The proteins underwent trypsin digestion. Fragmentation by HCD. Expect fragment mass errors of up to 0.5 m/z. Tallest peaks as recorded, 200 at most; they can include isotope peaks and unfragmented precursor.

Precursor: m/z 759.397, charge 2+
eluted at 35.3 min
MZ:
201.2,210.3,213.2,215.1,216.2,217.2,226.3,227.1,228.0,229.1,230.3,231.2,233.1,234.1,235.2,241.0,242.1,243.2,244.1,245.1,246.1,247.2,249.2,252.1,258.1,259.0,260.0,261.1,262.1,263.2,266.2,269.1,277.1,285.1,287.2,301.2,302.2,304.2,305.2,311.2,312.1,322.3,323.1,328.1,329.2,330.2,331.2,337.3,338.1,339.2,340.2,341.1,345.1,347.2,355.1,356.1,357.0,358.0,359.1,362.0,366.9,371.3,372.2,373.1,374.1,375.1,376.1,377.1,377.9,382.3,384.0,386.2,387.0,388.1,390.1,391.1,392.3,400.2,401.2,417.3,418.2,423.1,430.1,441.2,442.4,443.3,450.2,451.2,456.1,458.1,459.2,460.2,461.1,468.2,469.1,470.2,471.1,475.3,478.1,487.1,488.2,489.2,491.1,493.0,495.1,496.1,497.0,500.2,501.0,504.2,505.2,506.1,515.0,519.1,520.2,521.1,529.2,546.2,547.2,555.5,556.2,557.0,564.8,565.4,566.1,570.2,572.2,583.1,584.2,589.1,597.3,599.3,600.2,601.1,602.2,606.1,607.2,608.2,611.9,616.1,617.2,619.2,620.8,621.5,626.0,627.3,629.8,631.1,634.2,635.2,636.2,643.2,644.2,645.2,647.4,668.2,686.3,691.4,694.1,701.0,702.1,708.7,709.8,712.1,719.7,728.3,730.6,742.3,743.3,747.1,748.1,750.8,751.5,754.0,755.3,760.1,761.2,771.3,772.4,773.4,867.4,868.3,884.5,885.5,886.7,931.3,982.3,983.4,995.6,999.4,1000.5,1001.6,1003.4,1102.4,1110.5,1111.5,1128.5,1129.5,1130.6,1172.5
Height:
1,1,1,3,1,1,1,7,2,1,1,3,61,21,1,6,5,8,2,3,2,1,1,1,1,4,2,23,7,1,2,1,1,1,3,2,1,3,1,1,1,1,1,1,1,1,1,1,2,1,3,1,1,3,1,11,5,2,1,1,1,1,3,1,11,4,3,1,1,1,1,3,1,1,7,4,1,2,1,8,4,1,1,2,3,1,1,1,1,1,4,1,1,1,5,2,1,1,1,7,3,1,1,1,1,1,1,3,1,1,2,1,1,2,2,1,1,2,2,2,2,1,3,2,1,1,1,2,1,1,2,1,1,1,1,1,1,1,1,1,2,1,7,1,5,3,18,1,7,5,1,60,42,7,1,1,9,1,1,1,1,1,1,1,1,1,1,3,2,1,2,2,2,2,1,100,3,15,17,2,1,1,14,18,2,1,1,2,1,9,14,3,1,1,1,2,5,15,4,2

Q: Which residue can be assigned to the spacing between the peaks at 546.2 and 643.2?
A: Here the gap is 97.0, a match for proline (P) with its residue mass of 97.1.

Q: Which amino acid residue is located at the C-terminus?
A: R, arginine.

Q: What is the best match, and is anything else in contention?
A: FIEEDLKPEIER (confidence 0.99)

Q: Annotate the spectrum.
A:
  304.2 y2
  417.3 y3
  546.2 y4
  643.2 y5
  771.3 y6
  884.5 y7
  999.4 y8
  1128.5 y9
  629.8 y10 2+
  686.3 y11 2+
  261.1 b2
  390.1 b3
  519.1 b4
  634.2 b5
  1111.5 y9-NH3
  243.2 b2-H2O
  233.1 a2

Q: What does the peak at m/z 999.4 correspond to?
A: You are looking at y8 at m/z 999.4, which corresponds to the last 8 residues (DLKPEIER), charge 1+.